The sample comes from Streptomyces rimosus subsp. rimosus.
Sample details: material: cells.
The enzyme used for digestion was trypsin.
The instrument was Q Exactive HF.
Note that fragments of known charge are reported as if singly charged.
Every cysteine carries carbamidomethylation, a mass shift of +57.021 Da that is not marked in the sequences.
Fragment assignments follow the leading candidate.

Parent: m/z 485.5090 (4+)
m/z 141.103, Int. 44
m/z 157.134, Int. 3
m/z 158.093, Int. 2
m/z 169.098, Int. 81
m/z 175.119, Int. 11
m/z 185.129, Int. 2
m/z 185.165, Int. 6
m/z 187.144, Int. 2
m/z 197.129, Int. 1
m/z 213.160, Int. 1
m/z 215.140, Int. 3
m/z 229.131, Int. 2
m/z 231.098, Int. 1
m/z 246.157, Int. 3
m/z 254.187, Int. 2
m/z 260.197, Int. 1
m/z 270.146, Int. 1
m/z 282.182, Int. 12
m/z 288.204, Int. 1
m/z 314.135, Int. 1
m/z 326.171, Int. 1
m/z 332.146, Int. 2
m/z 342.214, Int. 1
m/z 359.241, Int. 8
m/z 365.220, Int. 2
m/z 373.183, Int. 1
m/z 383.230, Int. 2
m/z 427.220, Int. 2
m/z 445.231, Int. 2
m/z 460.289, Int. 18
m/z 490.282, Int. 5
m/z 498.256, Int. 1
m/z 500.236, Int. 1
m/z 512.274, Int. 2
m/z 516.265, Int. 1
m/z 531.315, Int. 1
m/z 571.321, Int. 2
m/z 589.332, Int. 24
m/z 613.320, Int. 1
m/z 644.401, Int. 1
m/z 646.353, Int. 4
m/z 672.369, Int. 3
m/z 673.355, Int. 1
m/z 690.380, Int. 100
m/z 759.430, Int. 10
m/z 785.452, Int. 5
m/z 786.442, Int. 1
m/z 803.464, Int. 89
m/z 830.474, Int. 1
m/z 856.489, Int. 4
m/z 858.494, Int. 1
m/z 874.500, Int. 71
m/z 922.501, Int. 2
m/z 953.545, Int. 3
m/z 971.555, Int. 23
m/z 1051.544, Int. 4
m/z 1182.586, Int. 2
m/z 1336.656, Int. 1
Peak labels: y1-NH3+ at 158.093 | y1+ at 175.119 | y2+ at 288.204 | y3-NH3+ at 342.214 | y3+ at 359.241 | b11+++ at 427.220 | y4+ at 490.282 | b8+ at 922.501 | b9+ at 1051.544 | b10+ at 1182.586 | b12+ at 1336.656
Peptide call: KEITLAEHEMPGLMAIR
Conf.: good, 90%
PTMs: none | Calculated mass: 1938.0067 Da | Error: +0.1 ppm | Intensity explained: 7%